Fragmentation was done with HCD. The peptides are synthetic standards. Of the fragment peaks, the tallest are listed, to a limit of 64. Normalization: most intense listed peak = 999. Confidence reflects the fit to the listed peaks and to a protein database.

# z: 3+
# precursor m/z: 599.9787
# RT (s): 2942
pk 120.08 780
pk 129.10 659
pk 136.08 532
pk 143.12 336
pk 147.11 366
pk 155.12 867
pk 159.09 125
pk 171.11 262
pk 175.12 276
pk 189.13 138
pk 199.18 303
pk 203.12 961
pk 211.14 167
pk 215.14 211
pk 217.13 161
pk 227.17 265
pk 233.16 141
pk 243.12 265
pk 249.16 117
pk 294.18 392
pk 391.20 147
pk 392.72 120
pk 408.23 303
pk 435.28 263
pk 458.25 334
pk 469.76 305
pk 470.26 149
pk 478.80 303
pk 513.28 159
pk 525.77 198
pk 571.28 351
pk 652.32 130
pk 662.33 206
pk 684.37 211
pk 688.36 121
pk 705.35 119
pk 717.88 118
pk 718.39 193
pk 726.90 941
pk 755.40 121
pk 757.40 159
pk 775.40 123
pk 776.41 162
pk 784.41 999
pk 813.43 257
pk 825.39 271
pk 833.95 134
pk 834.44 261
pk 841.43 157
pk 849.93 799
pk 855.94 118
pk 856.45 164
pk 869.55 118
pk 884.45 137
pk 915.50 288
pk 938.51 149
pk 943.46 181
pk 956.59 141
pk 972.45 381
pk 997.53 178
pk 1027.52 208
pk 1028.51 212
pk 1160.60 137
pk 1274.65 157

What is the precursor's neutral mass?
The calculation (m/z − 1.00728) × 3 returns 1796.914 Da.

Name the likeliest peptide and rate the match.
VMDQRILEELYNFK
Probability correct: 0.99

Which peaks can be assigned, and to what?
* 120.08 = imm. F
* 129.10 = y1-18
* 136.08 = imm. Y
* 147.11 = y1
* 199.18 = internal-IL-28
* 203.12 = a2
* 227.17 = internal-IL
* 294.18 = y2
* 391.20 = y3-17
* 408.23 = y3
* 513.28 = internal-DQRI
* 571.28 = y4
* 684.37 = y5
* 718.39 = y11-17^2
* 726.90 = y11^2
* 775.40 = y12-18^2
* 784.41 = y12^2
* 813.43 = y6
* 841.43 = y13-17^2
* 849.93 = y13^2